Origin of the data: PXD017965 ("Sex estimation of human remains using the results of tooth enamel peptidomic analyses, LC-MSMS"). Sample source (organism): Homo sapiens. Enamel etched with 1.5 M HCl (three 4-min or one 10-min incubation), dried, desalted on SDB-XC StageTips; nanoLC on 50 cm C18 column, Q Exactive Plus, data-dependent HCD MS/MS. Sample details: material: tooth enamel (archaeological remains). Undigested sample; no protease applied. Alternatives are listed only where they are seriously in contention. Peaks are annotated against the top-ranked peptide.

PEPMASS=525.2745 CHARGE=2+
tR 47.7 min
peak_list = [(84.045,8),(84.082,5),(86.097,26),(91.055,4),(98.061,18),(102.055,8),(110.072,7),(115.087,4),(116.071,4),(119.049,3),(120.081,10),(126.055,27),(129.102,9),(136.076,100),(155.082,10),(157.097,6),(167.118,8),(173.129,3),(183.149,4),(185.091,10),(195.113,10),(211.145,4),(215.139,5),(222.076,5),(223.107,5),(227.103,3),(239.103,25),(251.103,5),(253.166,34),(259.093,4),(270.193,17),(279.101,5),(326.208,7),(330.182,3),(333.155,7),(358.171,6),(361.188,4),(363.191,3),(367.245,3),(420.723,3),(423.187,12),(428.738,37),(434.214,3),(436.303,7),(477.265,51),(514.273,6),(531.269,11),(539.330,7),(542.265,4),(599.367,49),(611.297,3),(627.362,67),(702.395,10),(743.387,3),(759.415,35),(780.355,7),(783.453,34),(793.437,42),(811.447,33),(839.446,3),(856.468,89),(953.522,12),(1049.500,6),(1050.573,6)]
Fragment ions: 239.103 -> y(2) +YG, 423.187 -> y(4) +PS, 780.355 -> y(7) +PPY, 270.193 -> b(2) +IR, 367.245 -> b(3) +P, 627.362 -> b(5) +PY, 811.447 -> b(7) +PS, 253.166 -> b(2)-NH3, 793.437 -> b(7)-H2O, 599.367 -> a(5), 783.453 -> a(7), 542.265 -> internal-PPYPS, 86.097 -> imm(L/I), 136.076 -> imm(Y)
Proposed sequence: IRPPYPSYG
Confidence: 0.95
Alternative assignments: none
PTMs: none
Formula: C50H72N12O13
Calculated monoisotopic mass: 1048.5342 Da
Error: +0.3 ppm
Intensity explained: 47%
Bond coverage: 4 of 8
From protein: Amelogenin, X isoform (AMELX, Q99217)
Protein positions: 45-53
Protein's organism: Homo sapiens
Neutral mass: 1048.534 Da